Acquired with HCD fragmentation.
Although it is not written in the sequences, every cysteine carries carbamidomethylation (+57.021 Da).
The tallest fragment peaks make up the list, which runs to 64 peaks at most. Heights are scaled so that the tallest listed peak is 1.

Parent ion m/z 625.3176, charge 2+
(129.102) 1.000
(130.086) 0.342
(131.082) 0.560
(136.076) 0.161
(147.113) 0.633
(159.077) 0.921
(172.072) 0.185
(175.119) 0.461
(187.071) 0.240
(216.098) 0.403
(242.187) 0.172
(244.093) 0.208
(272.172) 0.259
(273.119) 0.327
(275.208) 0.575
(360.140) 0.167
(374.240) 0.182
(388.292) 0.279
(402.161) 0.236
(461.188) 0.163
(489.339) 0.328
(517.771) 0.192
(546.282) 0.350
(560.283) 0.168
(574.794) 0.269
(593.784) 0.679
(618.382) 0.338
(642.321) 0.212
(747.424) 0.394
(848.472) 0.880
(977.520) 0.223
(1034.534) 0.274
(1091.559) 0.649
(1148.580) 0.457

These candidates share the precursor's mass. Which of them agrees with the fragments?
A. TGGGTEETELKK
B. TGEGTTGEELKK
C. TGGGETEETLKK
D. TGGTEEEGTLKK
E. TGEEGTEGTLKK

C, peptide TGGGETEETLKK.

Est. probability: 0.99
What each peak is: y1 = 147.113, y2 = 275.208, y3 = 388.292, y4 = 489.339, y5 = 618.382, y6 = 747.424, y7 = 848.472, y8 = 977.520, y9 = 1034.534, y9²⁺ = 517.771, y10 = 1091.559, y10²⁺ = 546.282, y11 = 1148.580, y11²⁺ = 574.794, b2 = 159.077, b3 = 216.098, b4 = 273.119, b5 = 402.161, y1-H2O = 129.102, y1-NH3 = 130.086, a2 = 131.082, GGG internal = 172.072, GE internal = 187.071, LK internal = 242.187, GGE internal = 244.093, ETE internal = 360.140, TEET internal = 461.188